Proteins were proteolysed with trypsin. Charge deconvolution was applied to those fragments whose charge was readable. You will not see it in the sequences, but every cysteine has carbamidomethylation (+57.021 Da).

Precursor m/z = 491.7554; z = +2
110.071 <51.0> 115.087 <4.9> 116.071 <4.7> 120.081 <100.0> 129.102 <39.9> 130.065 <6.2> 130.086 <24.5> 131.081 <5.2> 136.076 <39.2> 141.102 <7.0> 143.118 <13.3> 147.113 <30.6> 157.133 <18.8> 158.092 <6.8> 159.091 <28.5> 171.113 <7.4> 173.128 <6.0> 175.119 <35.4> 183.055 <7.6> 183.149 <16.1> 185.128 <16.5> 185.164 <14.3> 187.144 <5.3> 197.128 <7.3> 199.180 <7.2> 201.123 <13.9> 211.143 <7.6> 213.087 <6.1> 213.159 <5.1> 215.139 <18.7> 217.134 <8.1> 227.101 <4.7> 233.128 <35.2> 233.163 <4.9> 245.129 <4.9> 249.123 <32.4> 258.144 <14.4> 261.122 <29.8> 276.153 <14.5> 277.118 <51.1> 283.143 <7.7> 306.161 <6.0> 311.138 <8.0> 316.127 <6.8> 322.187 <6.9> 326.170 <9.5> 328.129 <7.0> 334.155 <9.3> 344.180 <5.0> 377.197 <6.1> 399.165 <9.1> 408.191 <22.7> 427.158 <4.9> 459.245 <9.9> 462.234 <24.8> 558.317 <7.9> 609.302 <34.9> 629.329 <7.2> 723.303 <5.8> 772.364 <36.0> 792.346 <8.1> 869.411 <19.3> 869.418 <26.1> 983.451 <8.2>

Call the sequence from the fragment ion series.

A neutral mass of 981.496 Da follows from the precursor at m/z 491.7554 with charge 2+.

Series: y; read from: C-terminus; start: water plus a proton (19.018):
y1 147.113: +128.095 = K
y2 276.153: +129.040 = E
y3 462.234: +186.081 = W
y4 609.302: +147.068 = F
y5 772.364: +163.062 = Y
y6 869.418: +97.054 = P
The gap from the last y ion to the whole peptide (MH+) is 113.09, which corresponds to L/I

Spectrum assigned to IPYFWEK (calc. 981.496 Da). Telling L from I takes more than these masses.

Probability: 99%
Marked peaks: 120.08 Imm-F; 129.10 y1-H2O; 136.08 Imm-Y; 772.36 y5; 609.30 y4; 147.11 y1; 159.09 Imm-W; 869.42 y6; 462.23 y3; 130.09 y1-NH3; 408.19 internal PYF; 183.15 a2; 276.15 y2; 258.14 y2-H2O; 211.14 b2